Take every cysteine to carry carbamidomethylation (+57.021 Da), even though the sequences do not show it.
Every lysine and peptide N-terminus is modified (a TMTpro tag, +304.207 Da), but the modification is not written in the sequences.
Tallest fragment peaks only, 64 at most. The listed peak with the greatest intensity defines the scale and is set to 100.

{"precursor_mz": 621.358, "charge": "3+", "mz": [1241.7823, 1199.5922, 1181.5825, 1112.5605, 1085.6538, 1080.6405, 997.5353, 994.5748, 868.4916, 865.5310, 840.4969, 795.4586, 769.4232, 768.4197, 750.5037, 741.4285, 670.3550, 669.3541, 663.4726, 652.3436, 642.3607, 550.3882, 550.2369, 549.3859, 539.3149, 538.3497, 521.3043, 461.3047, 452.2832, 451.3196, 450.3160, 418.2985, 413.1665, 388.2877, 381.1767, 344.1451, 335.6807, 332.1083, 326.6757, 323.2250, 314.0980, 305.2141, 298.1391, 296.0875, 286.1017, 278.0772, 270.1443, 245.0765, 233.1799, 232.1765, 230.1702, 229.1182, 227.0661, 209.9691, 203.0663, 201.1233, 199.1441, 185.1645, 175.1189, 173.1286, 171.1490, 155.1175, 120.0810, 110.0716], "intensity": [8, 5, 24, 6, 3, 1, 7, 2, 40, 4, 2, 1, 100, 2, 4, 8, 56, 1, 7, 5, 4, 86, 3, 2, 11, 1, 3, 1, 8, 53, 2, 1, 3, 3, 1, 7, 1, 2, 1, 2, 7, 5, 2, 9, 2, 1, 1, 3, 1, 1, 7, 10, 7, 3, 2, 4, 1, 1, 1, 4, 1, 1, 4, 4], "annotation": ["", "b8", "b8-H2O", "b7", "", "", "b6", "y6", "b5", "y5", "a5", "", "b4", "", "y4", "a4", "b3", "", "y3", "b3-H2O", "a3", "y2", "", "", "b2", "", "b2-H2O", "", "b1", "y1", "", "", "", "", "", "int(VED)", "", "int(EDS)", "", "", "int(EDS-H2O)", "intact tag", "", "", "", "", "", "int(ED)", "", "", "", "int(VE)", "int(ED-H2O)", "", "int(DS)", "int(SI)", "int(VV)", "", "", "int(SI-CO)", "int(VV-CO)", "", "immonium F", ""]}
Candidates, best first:
* FSMVVEDSIVK	99%
Monoisotopic mass: 1861.0516 Da
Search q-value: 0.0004
Protein match: Peroxiredoxin-5 (PRDX5, A0A9F2R2Y3)
Species: Python bivittatus
Neutral mass: 1861.052 Da

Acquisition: This sample is of Python bivittatus origin. Sample details: material: heart ventricle tissue; mixed: pooled feeding timepoints (TMT multiplex). The protease used was trypsin. Source instrument: Q Exactive HF-X. Note that fragments of known charge are reported as if singly charged.